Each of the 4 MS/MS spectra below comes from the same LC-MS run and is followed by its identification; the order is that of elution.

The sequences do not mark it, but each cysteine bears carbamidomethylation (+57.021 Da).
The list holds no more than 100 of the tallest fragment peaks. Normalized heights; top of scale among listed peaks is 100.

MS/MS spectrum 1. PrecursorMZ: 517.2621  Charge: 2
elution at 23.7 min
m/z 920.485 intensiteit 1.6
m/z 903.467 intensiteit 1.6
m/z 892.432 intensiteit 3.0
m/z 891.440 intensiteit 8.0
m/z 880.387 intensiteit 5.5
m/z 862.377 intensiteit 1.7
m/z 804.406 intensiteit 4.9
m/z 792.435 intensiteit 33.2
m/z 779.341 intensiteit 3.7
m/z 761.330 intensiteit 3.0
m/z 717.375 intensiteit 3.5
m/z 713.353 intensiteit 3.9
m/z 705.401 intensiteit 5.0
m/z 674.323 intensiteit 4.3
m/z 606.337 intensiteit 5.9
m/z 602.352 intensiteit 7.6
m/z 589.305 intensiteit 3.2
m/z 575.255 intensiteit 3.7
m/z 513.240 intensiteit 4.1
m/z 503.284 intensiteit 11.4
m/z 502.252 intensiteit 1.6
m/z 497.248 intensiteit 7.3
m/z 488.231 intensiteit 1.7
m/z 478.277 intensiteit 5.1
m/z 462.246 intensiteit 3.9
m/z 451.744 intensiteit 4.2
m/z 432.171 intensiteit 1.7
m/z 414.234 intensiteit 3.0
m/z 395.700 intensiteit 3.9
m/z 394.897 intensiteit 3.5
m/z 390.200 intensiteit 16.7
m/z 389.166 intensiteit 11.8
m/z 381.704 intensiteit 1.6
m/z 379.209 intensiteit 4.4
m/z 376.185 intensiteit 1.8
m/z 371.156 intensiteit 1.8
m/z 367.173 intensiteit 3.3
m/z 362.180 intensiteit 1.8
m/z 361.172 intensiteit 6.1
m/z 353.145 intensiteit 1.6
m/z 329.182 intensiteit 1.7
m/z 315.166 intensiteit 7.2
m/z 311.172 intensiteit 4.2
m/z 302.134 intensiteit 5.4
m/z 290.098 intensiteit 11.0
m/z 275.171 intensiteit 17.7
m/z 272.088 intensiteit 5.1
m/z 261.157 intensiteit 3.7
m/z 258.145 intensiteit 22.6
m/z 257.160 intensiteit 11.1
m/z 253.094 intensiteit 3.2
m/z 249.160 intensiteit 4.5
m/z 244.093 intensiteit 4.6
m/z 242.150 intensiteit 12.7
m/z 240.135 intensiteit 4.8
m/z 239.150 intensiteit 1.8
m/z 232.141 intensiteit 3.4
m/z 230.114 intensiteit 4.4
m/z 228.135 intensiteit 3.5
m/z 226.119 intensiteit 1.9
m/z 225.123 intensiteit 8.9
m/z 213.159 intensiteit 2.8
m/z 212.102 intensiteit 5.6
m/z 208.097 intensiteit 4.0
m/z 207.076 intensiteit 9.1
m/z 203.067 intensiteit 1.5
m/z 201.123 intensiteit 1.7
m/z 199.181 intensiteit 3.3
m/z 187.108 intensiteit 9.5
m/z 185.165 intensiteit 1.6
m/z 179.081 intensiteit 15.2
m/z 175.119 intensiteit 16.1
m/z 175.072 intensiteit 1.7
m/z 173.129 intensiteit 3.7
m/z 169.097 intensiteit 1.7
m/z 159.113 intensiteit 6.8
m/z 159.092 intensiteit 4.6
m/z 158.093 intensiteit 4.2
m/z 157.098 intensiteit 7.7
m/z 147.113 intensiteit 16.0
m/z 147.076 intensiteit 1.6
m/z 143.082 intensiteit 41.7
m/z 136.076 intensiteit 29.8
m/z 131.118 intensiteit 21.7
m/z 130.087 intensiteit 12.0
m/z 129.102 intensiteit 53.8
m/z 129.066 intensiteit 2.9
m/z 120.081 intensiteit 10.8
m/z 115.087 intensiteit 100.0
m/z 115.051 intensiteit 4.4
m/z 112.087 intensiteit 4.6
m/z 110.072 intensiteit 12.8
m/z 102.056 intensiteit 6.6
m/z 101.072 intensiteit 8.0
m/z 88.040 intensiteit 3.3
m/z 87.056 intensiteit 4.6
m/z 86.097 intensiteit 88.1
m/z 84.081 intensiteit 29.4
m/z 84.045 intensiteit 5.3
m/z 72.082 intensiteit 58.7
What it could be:
- [Carbamyl]-VSSDVIDQK - almost certain
Peak labels: 147.11 is y1, 275.17 is y2, 390.20 is y3, 503.28 is y4, 602.35 is y5, 717.38 is y6, 804.41 is y7, 891.44 is y8, 143.08 is b1, 230.11 is b2, 432.17 is b4, 129.10 is y1-H2O, 130.09 is y1-NH3, 257.16 is y2-H2O, 258.15 is y2-NH3, 212.10 is b2-H2O, 115.09 is a1, 147.08 is int. SS-CO, 175.07 is int. SS, 185.17 is int. VI-CO, 203.07 is int. SD, 213.16 is int. VI, 244.09 is int. DQ, 272.09 is int. SSD-H2O, 290.10 is int. SSD, 302.13 is int. SDV, 389.17 is int. SSDV, 72.08 is immonium V, 84.05 is immonium Q-NH3, 84.08 is immonium K-NH3, 86.10 is immonium L/I, 88.04 is immonium D, 101.07 is immonium Q
Probably mixed in: LQSVQVFGR (2+, m/z 517.29): 175.12 is y1, 232.14 is y2, 242.15 is b2, 329.18 is b3, 379.21 is y3, 478.28 is y4, 606.34 is y5, 705.40 is y6, 792.44 is y7

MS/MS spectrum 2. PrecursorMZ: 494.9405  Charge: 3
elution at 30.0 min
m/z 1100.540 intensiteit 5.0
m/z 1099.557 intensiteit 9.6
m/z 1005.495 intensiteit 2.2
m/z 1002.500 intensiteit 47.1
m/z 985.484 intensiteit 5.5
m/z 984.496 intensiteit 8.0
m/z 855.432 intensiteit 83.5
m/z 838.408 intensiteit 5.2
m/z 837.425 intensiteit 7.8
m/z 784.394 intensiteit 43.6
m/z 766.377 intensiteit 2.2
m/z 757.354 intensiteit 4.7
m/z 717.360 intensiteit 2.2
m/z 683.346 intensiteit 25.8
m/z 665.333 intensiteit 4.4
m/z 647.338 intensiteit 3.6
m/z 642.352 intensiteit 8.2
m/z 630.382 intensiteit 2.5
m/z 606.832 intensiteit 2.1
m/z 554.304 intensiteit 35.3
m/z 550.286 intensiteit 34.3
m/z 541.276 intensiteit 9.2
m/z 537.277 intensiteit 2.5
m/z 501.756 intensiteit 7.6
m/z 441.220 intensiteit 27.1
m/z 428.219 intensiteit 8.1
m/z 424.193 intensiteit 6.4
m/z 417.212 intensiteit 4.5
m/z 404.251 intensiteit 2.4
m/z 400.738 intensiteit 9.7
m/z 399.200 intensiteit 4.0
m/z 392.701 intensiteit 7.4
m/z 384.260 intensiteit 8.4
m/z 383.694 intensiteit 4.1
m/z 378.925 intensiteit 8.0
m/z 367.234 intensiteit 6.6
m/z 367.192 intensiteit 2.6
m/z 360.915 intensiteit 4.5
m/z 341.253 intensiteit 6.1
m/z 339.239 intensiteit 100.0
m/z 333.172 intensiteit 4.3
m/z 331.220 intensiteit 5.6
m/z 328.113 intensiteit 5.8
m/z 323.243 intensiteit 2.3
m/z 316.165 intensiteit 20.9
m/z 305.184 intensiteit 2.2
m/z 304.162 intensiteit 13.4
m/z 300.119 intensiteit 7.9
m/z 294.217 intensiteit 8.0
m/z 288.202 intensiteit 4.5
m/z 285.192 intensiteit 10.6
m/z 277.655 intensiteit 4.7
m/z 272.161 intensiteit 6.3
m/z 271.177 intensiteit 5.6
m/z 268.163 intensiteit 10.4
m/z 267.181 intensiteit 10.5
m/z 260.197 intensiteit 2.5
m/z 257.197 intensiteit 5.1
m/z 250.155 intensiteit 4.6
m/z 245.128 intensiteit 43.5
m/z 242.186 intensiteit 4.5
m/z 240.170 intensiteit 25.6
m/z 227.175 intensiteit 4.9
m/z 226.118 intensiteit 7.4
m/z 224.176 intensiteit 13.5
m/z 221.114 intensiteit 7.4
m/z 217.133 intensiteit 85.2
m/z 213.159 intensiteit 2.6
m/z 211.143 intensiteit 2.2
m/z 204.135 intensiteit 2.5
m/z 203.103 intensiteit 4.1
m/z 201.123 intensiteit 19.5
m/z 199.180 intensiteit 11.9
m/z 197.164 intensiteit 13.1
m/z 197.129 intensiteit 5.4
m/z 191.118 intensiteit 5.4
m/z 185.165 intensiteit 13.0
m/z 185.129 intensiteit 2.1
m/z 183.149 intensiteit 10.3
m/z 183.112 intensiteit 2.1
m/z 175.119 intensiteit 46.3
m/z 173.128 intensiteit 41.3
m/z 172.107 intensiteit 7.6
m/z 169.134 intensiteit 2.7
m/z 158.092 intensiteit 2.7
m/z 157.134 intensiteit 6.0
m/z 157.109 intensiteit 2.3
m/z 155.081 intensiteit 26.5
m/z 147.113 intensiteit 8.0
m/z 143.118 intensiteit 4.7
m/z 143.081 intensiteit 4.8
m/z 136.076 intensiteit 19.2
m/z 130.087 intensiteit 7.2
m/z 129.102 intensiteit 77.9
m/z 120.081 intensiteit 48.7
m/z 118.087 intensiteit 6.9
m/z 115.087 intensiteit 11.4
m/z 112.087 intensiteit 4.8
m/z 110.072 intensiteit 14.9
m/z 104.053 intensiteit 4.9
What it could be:
- [Carbamyl]-KLVPFATELHER - almost certain
Peak labels: 175.12 is y1, 304.16 is y2, 441.22 is y3, 221.11 is y3 2+, 554.30 is y4, 277.66 is y4 2+, 683.35 is y5, 784.39 is y6, 392.70 is y6 2+, 855.43 is y7, 428.22 is y7 2+, 1002.50 is y8, 501.76 is y8 2+, 1099.56 is y9, 367.19 is y9 3+, 172.11 is b1, 285.19 is b2, 384.26 is b3, 400.74 is b7 2+, 157.11 is y1-H2O, 158.09 is y1-NH3, 424.19 is y3-NH3, 537.28 is y4-NH3, 665.33 is y5-H2O, 333.17 is y5-H2O 2+, 766.38 is y6-H2O, 383.69 is y6-H2O 2+, 837.43 is y7-H2O, 838.41 is y7-NH3, 984.50 is y8-H2O, 541.28 is y9-H2O 2+, 267.18 is b2-H2O, 268.16 is b2-NH3, 367.23 is b3-NH3, 257.20 is a2, 169.13 is int. VP-CO, 185.17 is int. LV-CO, 197.13 is int. VP, 213.16 is int. LV, 217.13 is int. PF-CO, 245.13 is int. PF, 316.17 is int. PFA, 417.21 is int. PFAT, 110.07 is immonium H, 112.09 is immonium R-NH3, 120.08 is immonium F

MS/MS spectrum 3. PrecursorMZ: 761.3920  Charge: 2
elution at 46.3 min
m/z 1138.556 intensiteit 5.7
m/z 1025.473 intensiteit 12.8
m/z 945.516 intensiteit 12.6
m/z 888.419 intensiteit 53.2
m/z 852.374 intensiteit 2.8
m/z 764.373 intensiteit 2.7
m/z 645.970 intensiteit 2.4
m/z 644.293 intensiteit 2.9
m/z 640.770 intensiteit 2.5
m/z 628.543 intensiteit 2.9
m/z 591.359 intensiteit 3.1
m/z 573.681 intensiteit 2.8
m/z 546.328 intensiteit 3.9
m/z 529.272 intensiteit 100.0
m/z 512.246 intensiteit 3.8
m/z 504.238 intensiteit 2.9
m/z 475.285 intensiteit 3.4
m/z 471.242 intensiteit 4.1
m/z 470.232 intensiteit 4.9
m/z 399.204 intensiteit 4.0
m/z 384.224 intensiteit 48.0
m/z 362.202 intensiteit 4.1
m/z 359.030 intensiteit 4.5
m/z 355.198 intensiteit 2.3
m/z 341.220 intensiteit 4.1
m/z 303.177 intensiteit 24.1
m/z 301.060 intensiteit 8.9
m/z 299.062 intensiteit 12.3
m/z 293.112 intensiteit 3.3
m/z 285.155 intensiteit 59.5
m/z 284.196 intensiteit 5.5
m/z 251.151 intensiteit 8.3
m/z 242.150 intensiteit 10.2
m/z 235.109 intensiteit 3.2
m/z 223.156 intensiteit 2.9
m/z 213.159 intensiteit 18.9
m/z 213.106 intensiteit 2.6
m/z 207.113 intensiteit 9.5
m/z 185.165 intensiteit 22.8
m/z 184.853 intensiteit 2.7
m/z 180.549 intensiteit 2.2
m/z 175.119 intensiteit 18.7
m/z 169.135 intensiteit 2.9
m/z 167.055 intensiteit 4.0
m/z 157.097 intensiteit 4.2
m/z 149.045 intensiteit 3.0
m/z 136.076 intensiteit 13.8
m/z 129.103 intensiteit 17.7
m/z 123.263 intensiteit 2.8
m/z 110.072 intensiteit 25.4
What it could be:
- [Carbamyl]-LQVLHPFDPEQR - almost certain
Peak labels: 175.12 is y1, 303.18 is y2, 529.27 is y4, 644.29 is y5, 888.42 is y7, 1025.47 is y8, 1138.56 is y9, 157.10 is b1, 285.16 is b2, 384.22 is b3, 512.25 is y4-NH3, 504.24 is y8-H2O 2+, 129.10 is a1, 185.17 is int. VL-CO, 213.16 is int. VL, 223.16 is int. LH-CO, 251.15 is int. LH, 341.22 is int. QVL, 110.07 is immonium H

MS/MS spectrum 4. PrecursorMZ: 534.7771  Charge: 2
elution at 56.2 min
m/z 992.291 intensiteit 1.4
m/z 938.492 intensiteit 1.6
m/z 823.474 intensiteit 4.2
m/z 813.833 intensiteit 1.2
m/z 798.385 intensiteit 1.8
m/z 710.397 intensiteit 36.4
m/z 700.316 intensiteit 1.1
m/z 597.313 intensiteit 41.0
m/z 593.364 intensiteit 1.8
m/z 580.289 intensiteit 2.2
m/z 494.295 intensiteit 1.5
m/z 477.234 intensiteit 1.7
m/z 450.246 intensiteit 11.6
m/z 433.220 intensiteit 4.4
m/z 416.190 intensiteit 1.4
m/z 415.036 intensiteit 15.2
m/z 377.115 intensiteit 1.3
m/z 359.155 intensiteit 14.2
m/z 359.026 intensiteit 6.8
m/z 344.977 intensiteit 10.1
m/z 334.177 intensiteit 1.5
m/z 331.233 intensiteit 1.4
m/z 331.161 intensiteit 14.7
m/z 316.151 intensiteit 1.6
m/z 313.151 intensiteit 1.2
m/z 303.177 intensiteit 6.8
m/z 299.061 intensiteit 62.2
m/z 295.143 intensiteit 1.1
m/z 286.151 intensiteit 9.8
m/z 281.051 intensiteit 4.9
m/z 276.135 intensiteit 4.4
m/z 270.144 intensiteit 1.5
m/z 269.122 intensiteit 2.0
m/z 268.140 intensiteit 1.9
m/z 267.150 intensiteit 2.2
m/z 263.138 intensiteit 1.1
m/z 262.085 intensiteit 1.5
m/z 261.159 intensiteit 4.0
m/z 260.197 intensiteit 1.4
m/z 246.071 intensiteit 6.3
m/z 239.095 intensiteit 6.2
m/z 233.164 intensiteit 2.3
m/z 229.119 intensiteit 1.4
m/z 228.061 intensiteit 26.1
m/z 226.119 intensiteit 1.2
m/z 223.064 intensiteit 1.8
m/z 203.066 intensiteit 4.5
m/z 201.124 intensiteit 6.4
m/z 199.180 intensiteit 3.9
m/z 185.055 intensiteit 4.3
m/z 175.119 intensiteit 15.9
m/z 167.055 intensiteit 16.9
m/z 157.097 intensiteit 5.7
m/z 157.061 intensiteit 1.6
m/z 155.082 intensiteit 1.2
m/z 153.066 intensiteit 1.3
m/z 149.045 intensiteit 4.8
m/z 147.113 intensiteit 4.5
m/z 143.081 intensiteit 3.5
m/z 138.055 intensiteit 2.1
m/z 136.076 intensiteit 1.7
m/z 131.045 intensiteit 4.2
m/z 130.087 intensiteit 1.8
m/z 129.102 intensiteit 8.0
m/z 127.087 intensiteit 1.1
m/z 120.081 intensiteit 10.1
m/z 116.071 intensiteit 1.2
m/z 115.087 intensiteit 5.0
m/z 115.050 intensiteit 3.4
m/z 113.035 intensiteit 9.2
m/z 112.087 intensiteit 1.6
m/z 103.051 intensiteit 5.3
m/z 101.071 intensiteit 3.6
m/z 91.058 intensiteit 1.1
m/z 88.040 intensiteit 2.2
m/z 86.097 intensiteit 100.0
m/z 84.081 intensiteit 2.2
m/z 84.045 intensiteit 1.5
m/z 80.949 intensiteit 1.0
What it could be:
- [Carbamyl]-SDIIFFQR - almost certain
Peak labels: 175.12 is y1, 303.18 is y2, 450.25 is y3, 597.31 is y4, 710.40 is y5, 823.47 is y6, 131.05 is b1, 246.07 is b2, 359.16 is b3, 286.15 is y2-NH3, 433.22 is y3-NH3, 580.29 is y4-NH3, 228.06 is b2-H2O, 103.05 is a1, 331.16 is a3, 201.12 is int. DI-CO, 229.12 is int. DI, 233.16 is int. IF-CO, 261.16 is int. IF, 267.15 is int. FF-CO, 276.14 is int. FQ, 295.14 is int. FF, 84.05 is immonium Q-NH3, 86.10 is immonium L/I, 88.04 is immonium D, 101.07 is immonium Q, 112.09 is immonium R-NH3, 120.08 is immonium F

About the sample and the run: Taxon: Homo sapiens. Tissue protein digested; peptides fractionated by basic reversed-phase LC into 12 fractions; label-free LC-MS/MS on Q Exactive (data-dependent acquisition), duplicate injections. Conditions of this sample: material: lung tissue; clinical group: lung squamous cell carcinoma tumor; method: label-free LC-MS/MS, Q Exactive, basic reversed-phase fractionation; fraction: bRPLC fraction 10. Proteolysis: trypsin. The fragmentation method was HCD.